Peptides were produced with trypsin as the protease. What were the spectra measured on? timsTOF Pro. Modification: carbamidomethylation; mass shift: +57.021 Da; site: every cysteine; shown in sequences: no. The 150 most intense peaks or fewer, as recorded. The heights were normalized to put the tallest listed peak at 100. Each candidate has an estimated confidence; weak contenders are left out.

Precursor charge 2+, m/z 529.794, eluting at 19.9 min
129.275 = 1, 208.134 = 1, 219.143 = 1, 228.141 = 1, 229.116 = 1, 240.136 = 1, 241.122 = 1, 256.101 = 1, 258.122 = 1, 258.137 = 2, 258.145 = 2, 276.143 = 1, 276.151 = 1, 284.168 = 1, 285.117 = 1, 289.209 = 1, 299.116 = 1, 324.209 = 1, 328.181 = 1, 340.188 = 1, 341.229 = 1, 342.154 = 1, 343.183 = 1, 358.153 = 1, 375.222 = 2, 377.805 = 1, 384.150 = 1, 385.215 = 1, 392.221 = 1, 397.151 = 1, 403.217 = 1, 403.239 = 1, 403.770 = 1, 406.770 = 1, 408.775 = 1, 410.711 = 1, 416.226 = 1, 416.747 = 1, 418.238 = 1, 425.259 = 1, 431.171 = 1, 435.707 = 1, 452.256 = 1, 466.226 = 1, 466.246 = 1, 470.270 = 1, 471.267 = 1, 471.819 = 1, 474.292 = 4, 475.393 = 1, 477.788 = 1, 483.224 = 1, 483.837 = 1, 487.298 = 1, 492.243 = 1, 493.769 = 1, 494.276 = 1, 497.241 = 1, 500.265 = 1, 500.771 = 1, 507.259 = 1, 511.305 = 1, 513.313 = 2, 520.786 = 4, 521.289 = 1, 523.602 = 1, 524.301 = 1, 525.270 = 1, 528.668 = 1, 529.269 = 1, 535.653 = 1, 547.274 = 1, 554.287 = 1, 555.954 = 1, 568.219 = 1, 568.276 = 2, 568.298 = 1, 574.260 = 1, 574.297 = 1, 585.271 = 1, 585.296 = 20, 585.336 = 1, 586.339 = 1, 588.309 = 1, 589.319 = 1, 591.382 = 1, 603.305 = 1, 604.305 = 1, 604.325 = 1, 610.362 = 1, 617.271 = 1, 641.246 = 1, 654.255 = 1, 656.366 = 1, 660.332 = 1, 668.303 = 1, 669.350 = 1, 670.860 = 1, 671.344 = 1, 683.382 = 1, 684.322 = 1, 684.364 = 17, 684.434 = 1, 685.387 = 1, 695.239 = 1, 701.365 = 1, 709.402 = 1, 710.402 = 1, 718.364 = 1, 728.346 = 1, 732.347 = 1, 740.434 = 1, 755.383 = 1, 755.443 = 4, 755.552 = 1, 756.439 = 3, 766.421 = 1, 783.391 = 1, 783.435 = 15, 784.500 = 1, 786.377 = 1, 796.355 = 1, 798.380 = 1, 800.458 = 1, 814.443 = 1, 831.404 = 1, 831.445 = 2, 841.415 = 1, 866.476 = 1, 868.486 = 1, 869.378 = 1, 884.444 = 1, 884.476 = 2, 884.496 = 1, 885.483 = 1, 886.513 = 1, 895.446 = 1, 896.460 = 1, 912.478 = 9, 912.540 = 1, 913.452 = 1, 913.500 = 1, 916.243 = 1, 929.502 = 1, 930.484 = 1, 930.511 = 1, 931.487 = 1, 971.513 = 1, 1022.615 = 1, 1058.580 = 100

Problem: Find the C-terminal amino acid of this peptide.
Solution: That is lysine (K).

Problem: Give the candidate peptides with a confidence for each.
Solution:
  ARIEDVVEK, probability 99%

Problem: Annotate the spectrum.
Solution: 228.141 b2, 258.145 y2-H2O, 276.151 y2, 341.229 b3, 375.222 y3, 392.221 b7++, 416.226 y7++, 452.256 b4-H2O, 470.270 b4, 474.292 y4, 494.276 y8++, 520.786 precursor-H2O++, 521.289 precursor-H2O++ M+1, 568.276 b5-NH3, 585.296 b5, 589.319 y5, 684.364 b6, 718.364 y6, 755.443 a7, 783.435 b7, 831.445 y7, 895.446 b8-NH3, 912.478 b8, 1058.580 precursor